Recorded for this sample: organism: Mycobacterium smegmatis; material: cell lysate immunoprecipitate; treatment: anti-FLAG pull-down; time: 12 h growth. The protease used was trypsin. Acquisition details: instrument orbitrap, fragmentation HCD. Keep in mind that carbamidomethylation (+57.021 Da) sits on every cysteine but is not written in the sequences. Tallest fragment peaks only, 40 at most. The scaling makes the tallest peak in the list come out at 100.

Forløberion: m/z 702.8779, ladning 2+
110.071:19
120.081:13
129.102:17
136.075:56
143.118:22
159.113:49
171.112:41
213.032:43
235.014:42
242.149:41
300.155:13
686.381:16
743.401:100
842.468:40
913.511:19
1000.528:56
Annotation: 686.38 y6+; 743.40 y7+; 842.47 y8+; 913.51 y9+; 171.11 b2+; 242.15 b3+; 143.12 a2+; 136.08 Imm-Y
Best hit: GLAYSAVGPVDVTR 0.99
Modified residues: none
Elemental formula: C62H101N17O20
Precursor error: +0.3 ppm
Share of listed intensity explained: 57%
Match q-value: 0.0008
Precursor neutral mass: 1403.741 Da
Residues the ladder does not order: G1-L2, Y4-S5, P9-R14